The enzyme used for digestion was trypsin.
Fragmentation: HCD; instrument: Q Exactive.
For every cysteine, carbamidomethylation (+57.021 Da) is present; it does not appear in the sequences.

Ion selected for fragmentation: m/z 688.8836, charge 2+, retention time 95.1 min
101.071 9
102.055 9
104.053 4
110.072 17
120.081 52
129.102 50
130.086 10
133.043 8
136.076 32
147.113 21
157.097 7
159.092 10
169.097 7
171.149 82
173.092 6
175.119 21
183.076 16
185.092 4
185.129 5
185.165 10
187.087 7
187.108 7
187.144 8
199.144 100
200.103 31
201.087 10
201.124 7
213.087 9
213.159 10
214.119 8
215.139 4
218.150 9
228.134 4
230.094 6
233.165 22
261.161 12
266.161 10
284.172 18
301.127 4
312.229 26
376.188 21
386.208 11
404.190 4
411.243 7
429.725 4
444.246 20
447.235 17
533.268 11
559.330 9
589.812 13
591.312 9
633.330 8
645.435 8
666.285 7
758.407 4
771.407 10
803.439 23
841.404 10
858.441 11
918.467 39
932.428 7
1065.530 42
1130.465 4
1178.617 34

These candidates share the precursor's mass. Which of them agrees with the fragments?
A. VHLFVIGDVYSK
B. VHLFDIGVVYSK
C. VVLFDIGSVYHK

Selected: C, VVLFDIGSVYHK.

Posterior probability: 99%
Peak identities: 110.072 imm H | 120.081 imm F | 129.102 y1-H2O | 130.086 y1-NH3 | 136.076 imm Y | 147.113 y1 | 169.097 internal SV-H2O | 171.149 a2 | 185.165 internal VL-CO | 187.108 internal SV | 199.144 b2 | 213.159 internal VL | 233.165 internal LF-CO | 261.161 internal LF | 266.161 y2-H2O | 284.172 y2 | 301.127 internal YH | 312.229 b3 | 376.188 internal LFD | 447.235 y3 | 533.268 y9 2+ | 589.812 y10 2+ | 633.330 y5 | 803.439 y7 | 918.467 y8 | 1065.530 y9 | 1178.617 y10